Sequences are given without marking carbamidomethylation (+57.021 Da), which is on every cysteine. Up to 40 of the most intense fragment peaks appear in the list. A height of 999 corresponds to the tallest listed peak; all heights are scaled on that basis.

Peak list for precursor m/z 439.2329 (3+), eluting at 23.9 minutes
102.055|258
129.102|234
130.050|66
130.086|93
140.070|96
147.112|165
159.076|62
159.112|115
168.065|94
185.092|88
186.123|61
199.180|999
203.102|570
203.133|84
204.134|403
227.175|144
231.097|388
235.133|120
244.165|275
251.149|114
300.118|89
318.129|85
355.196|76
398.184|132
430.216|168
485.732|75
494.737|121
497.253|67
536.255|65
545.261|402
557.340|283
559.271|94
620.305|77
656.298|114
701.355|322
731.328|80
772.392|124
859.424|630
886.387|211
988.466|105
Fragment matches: 147.112 = y1 | 204.134 = y2 | 701.355 = y6 | 772.392 = y7 | 859.424 = y8 | 430.216 = y8²⁺ | 988.466 = y9 | 494.737 = y9²⁺ | 545.261 = y10²⁺ | 227.175 = b2 | 129.102 = y1-H2O | 130.086 = y1-NH3 | 186.123 = y2-H2O | 485.732 = y9-H2O²⁺ | 536.255 = y10-H2O²⁺ | 199.180 = a2 | 159.076 = int(SA) | 203.102 = int(TE-CO) | 231.097 = int(TE) | 300.118 = int(TES-H2O) | 318.129 = int(TES) | 102.055 = immonium E
Suggested sequence: LITESAPREDGK 99%
Modifications: none
Calculated mass: 1314.6779 Da
Precursor error: -0.8 ppm
Intensity explained: 72%
Cleavages seen: 7 of 11
From protein: Periplakin (PPL, A0A671V0I1)
Location: 1597-1608
Species: Sparus aurata
Neutral mass: 1314.677 Da

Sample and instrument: Organism(s): Sparus aurata. Protein cleavage by trypsin. The data come from Q Exactive.